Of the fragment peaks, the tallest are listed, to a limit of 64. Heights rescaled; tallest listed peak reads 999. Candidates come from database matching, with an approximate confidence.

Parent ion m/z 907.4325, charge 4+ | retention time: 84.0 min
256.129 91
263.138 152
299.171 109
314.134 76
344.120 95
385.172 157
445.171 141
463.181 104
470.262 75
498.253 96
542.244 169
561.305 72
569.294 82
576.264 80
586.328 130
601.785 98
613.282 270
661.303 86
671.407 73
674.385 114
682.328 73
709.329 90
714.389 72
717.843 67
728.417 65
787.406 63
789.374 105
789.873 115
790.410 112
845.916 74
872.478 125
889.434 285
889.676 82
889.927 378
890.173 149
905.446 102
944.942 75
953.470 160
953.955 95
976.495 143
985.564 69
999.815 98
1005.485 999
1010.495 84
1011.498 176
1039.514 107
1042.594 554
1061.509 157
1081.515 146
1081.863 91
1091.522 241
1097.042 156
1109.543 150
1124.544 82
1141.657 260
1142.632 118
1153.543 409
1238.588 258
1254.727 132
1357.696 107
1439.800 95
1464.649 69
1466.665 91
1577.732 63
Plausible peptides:
#1 APSEIDPRENPDLACLQSIIFDEERSPEEQAK	strong, 90%
Modifications: none | Precursor mass error: -5.4 ppm | Share of listed intensity explained: 48% | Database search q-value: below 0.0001 | Taxon: Homo sapiens | Measured neutral mass: 3625.701 Da | Stretches of unproven order: P7-D12, C15-L16, F21-D22, E23-K32
Peak labels:
1005.49	y26³⁺
1153.54	y30³⁺
889.43	y15²⁺
613.28	b6
1091.52	b10-H2O
542.24	int(PSEID)
953.47	y16²⁺
1061.51	y18²⁺
385.17	b4
1097.04	y19²⁺
1081.52	y28³⁺
789.87	y13²⁺ M+1
789.37	y13²⁺
601.79	y10²⁺
498.25	b5
256.13	b3
709.33	b13-NH3²⁺
661.30	b12²⁺
1124.54	y29³⁺
889.68	y31⁴⁺
314.13	int(PSE)
470.26	a5
944.94	y16-NH3²⁺
845.92	y14²⁺
1464.65	y12
717.84	b13²⁺
1577.73	y13

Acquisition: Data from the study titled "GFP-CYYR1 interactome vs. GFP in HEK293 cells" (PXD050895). Species of origin: Homo sapiens. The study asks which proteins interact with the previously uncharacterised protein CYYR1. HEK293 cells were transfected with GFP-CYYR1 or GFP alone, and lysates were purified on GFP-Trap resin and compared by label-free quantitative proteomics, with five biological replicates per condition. Conditions of this sample: strain: HEK293; material: cell lysate; extract: GFP-Trap affinity pull-down. Protease used: trypsin. Fragmentation: HCD; instrument: Q Exactive HF-X.